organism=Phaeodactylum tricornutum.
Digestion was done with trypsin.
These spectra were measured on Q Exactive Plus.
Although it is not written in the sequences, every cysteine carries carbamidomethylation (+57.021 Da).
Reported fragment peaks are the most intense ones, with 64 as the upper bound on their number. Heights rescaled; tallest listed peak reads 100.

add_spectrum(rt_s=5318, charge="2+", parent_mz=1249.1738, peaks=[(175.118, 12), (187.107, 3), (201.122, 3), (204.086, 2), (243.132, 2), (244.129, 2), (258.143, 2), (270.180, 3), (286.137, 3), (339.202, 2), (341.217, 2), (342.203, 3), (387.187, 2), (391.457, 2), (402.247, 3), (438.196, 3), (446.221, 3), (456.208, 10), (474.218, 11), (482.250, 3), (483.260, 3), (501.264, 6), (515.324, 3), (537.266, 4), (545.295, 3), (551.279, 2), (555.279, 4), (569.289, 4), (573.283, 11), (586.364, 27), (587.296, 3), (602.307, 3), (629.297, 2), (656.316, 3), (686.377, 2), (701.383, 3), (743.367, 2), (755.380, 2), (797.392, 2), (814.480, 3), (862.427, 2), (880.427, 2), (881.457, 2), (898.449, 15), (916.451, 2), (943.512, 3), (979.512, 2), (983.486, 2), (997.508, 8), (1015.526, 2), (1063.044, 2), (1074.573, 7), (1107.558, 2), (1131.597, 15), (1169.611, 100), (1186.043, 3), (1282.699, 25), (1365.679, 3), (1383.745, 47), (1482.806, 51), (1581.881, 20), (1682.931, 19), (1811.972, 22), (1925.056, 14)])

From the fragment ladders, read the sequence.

The neutral mass is 2496.333 Da for the 2+ precursor at m/z 1249.1738.

y series read C-terminus first; origin at water plus a proton (19.018):
y1 175.118: +156.100 = R
y3 402.247: +227.129 = perhaps A + R, or L/I + N, or Q + V (order unknown)
y4 515.324: +113.077 = L/I
y5 586.364: +71.040 = A
y6 701.383: +115.019 = D
y7 814.480: +113.097 = L/I
y8 943.512: +129.032 = E
y10 1169.611: +226.099 = perhaps E + P (order unknown)
y11 1282.699: +113.088 = L/I
y12 1383.745: +101.046 = T
y13 1482.806: +99.061 = V
y14 1581.881: +99.075 = V
y15 1682.931: +101.050 = T
y16 1811.972: +129.041 = E
y17 1925.056: +113.084 = L/I
What remains between the final y ion and the whole peptide (MH+)? 572.28 = an open gap

The b series is read from the N-terminus and starts from a proton (1.007):
b2 187.107: +186.100 = perhaps S + V (order unknown)
b? 474.218: +287.111 = perhaps T + W (order unknown)
b? 573.283: +99.065 = V
b? 686.377: +113.094 = L/I
b? 916.451: +230.074 = perhaps E + T (order unknown)
b? 1015.526: +99.075 = V

These singly charged ions give only part of the sequence: (186.100 Da)(287.111 Da)VLETVVTL(226.099 Da)ELDAL(227.129 Da)R. Each L may be isoleucine.

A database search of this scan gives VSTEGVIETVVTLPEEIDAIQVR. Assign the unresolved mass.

Gap 186.100 -> VS (186.100)
Gap 287.111 -> TEG (287.112)
Gap 226.099 -> PE (226.095)
Gap 227.129 -> QV (227.127)
Its calculated mass is 2496.332 Da, and the precursor gives 2496.333.

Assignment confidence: near certain
Peak annotations: 175.118 y1, 187.107 b2, 201.122 internal-TV, 243.132 internal-IE, 270.180 internal-GVI, 286.137 internal-EGV, 341.217 internal-IQV, 342.203 internal-VIE, 387.187 internal-TEGV, 402.247 y3, 446.221 a5, 456.208 b5-18, 474.218 b5, 515.324 y4, 545.295 a6, 555.279 b6-18, 573.283 b6, 586.364 y5, 686.377 b7, 701.383 y6, 797.392 b8-18, 814.480 y7, 898.449 b9-18, 916.451 b9, 943.512 y8, 997.508 b10-18, 1015.526 b10, 1169.611 y10, 1282.699 y11, 1383.745 y12, 1482.806 y13, 1581.881 y14, 1682.931 y15, 1811.972 y16, 1925.056 y17